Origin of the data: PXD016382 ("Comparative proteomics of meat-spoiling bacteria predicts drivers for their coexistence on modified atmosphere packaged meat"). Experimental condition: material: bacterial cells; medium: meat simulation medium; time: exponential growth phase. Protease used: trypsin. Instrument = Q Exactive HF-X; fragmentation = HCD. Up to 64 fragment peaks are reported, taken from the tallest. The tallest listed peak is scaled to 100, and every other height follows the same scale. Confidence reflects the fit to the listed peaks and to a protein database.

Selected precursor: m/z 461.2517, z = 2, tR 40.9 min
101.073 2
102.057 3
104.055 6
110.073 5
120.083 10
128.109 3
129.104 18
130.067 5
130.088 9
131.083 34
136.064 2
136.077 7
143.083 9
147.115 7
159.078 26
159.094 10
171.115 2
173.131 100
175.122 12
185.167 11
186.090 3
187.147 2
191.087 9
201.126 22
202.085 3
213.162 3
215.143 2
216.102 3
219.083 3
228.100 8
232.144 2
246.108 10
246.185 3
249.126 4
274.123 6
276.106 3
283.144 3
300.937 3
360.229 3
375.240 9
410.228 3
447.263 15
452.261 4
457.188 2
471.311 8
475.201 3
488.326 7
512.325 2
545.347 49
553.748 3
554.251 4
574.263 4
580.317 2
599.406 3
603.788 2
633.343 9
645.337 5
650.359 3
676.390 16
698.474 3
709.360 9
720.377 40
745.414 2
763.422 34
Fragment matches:
- y1 +R, 175.122
- y3 +SI, 375.240
- y4 +I, 488.326
- y5 +G, 545.347
- y6 +M, 676.390
- y7 +S, 763.422
- b2 +SA, 159.078
- b3 +S, 246.108
- y7-H2O, 745.414
- b3-H2O, 228.100
- a2, 131.083
- SMG internal, 276.106
- M immonium, 104.055
First choice: SASMGISIR 0.99
Mods: none
Molecular formula: C37H68N12O13S
Bond coverage: 6 of 8
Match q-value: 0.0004
Source protein: Thiol reductant ABC exporter subunit CydC (cydC, A0AAW9JLA8)
Position in protein: 58-66
Species: Carnobacterium maltaromaticum
Observed mass: 920.489 Da
Residues the ladder does not order: S1-A2, S7-I8